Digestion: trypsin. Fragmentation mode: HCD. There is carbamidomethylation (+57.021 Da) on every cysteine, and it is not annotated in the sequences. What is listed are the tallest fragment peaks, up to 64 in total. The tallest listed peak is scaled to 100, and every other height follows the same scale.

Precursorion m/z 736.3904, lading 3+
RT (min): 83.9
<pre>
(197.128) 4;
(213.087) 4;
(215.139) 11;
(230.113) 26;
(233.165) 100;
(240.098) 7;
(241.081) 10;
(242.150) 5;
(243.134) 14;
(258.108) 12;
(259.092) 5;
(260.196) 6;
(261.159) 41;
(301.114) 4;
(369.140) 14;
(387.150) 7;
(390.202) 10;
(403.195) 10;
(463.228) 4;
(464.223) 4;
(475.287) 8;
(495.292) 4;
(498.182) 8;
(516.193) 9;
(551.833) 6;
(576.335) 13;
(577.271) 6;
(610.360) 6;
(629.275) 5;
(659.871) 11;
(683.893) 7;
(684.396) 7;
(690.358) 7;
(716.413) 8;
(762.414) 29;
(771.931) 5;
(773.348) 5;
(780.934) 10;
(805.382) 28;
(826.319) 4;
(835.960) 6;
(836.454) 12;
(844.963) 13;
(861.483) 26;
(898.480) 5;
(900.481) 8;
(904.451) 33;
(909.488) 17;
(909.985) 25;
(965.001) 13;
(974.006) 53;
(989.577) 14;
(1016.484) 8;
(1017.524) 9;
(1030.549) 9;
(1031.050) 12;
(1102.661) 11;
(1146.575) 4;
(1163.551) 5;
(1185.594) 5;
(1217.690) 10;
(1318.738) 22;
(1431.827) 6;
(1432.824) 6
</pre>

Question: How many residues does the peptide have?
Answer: The peptide is 18 residues long.

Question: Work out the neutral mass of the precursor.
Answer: Neutral mass: 2206.149 Da; formula: (m/z − 1.00728) × 3.

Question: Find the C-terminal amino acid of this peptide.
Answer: Lysine [K].

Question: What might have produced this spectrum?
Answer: FLEEQEITDLKVWTSQLK
Certainty: 0.99

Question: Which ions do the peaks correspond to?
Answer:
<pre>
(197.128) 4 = internal IT-H2O;
(213.087) 4 = unassigned;
(215.139) 11 = internal IT;
(230.113) 26 = internal EQ-CO;
(233.165) 100 = a_2;
(240.098) 7 = internal EQ-H2O;
(241.081) 10 = internal EE-H2O;
(242.150) 5 = internal QL;
(243.134) 14 = internal LE;
(258.108) 12 = internal EQ;
(259.092) 5 = internal EE;
(260.196) 6 = y_2;
(261.159) 41 = b_2;
(301.114) 4 = unassigned;
(369.140) 14 = internal EEQ-H2O;
(387.150) 7 = internal EEQ;
(390.202) 10 = b_3;
(403.195) 10 = unassigned;
(463.228) 4 = unassigned;
(464.223) 4 = unassigned;
(475.287) 8 = y_4;
(495.292) 4 = y_8++;
(498.182) 8 = unassigned;
(516.193) 9 = internal EEQE;
(551.833) 6 = y_9++;
(576.335) 13 = y_5;
(577.271) 6 = unassigned;
(610.360) 6 = unassigned;
(629.275) 5 = unassigned;
(659.871) 11 = y_11++;
(683.893) 7 = unassigned;
(684.396) 7 = unassigned;
(690.358) 7 = unassigned;
(716.413) 8 = y_12++;
(762.414) 29 = y_6;
(771.931) 5 = y_13-H2O++;
(773.348) 5 = unassigned;
(780.934) 10 = y_13++;
(805.382) 28 = unassigned;
(826.319) 4 = unassigned;
(835.960) 6 = y_14-H2O++;
(836.454) 12 = y_14-NH3++;
(844.963) 13 = y_14++;
(861.483) 26 = y_7;
(898.480) 5 = unassigned;
(900.481) 8 = y_15-H2O++;
(904.451) 33 = unassigned;
(909.488) 17 = y_15++;
(909.985) 25 = y_15++ M+1;
(965.001) 13 = y_16-H2O++;
(974.006) 53 = y_16++;
(989.577) 14 = y_8;
(1016.484) 8 = unassigned;
(1017.524) 9 = unassigned;
(1030.549) 9 = y_17++;
(1031.050) 12 = y_17++ M+1;
(1102.661) 11 = y_9;
(1146.575) 4 = unassigned;
(1163.551) 5 = unassigned;
(1185.594) 5 = unassigned;
(1217.690) 10 = y_10;
(1318.738) 22 = y_11;
(1431.827) 6 = y_12;
(1432.824) 6 = y_12 M+1
</pre>

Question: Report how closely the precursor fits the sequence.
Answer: The theoretical m/z is 736.3913, which gives an error of -1.3 ppm.

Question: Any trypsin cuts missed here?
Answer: Missed cleavage count: 1; located after K11.